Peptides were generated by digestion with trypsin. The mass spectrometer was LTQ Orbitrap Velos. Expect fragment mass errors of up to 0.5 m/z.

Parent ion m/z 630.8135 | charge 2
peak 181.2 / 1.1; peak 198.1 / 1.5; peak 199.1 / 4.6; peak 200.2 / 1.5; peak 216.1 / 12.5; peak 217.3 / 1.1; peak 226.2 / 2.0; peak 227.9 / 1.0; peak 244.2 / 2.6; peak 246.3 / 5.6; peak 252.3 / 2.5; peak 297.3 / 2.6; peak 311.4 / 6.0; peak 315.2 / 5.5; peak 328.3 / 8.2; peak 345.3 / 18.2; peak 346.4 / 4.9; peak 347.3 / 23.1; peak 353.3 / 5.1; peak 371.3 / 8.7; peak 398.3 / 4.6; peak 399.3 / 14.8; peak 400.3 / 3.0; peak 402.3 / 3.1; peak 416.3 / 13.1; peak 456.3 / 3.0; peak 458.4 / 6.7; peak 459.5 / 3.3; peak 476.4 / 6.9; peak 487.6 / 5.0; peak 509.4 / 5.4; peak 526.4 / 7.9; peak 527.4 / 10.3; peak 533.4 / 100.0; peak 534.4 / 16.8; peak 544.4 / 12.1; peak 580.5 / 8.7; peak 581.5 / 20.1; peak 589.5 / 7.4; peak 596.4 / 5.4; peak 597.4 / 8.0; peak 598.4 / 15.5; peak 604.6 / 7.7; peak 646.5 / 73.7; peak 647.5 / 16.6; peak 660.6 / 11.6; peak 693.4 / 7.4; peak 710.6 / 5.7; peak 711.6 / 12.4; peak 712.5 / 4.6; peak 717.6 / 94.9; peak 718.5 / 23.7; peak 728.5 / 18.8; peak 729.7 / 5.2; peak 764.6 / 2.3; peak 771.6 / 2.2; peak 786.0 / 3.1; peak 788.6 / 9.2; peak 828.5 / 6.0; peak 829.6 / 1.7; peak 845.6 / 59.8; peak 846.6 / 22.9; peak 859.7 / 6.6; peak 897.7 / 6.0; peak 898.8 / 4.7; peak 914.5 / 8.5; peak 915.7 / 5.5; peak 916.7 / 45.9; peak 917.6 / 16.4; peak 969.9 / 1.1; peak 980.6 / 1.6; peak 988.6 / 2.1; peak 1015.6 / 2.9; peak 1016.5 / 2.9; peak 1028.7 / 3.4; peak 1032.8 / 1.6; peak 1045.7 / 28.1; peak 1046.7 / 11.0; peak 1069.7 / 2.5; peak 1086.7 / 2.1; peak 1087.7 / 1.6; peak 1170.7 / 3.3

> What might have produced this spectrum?
TNEAQAIE[Carbamidomethyl]TAR
Certainty: probable

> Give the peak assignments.
246.3 y2, 347.3 y3, 533.4 y4, 646.5 y5, 717.6 y6, 845.6 y7, 916.7 y8, 1045.7 y9, 580.5 y10(2+), 216.1 b2, 345.3 b3, 416.3 b4, 544.4 b5, 728.5 b7, 914.5 b8, 1015.6 b9, 1086.7 b10, 828.5 y7-17, 1028.7 y9-17, 199.1 b2-17, 328.3 b3-17, 398.3 b4-18, 399.3 b4-17, 526.4 b5-18, 527.4 b5-17, 597.4 b6-18, 598.4 b6-17, 710.6 b7-18, 711.6 b7-17, 1069.7 b10-17, 400.3 b4-17+i, 534.4 y4+i, 647.5 y5+i, 712.5 b7-17+i, 718.5 y6+i, 729.7 b7+i, 829.6 y7-17+i, 846.6 y7+i, 915.7 b8+i, 917.6 y8+i, 1046.7 y9+i, 1087.7 b10+i

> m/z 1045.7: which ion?
m/z 1045.7 is identified as y9, representing the last 9 residues (EAQAIETAR), charge 1+.

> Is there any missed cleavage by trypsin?
There are none.

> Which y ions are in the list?
y2, y3, y4, y5, y6, y7, y8, y9 and y10.